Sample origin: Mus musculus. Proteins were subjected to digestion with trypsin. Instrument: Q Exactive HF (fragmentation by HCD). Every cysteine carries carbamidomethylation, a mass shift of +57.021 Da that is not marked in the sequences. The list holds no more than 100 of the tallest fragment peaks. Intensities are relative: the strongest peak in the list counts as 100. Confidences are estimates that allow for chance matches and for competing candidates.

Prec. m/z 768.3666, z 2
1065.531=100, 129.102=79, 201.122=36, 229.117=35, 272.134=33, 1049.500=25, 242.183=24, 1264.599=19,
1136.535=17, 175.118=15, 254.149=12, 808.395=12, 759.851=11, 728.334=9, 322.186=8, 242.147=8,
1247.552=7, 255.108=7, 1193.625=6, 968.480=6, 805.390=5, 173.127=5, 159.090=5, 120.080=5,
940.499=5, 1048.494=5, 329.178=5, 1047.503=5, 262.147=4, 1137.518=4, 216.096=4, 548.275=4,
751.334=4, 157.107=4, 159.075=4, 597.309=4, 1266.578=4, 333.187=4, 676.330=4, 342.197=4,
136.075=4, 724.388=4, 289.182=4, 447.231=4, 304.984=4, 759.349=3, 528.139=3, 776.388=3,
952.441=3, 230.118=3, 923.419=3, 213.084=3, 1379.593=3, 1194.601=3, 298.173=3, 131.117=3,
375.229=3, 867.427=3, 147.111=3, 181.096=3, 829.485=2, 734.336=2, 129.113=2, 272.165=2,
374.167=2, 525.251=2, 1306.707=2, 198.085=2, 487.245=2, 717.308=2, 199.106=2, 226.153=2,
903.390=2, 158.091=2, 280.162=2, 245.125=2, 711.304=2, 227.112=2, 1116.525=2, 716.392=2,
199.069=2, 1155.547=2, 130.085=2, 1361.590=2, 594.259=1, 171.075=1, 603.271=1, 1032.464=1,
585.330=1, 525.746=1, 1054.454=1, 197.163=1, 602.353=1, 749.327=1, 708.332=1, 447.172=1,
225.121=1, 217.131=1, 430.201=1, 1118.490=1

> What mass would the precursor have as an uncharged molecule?
It is 1534.719 Da, since (m/z − 1.00728) × 2 gives that value.

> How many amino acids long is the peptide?
Peptide length = 13 residues.

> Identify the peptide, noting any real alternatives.
RDPLMDTLSSMNR
Confidence in the match: probable, 95%
Runners-up: none

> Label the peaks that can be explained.
b2 at 272.134; y11 at 1264.599; y1 at 175.118; y7 at 808.395; precursor-NH3++ at 759.851; b6 at 728.334; b11 at 1247.552; b2-NH3 at 255.108; y1-H2O at 157.107; precursor-H2O++ at 759.349; y8 at 923.419; y12 at 1379.593; a1 at 129.113; y1-NH3 at 158.091; b6-NH3 at 711.304; b10 at 1116.525; b12 at 1361.590; y5 at 594.259; y9 at 1054.454
Likely co-fragmented peptide: DILKPTVPYGEFR, 2+, precursor 767.91. Ions: b2 at 229.117; y2 at 322.186; b3 at 342.197; y7 at 867.427; y8 at 968.480; y9 at 1065.531; y10 at 1193.625; y11 at 1306.707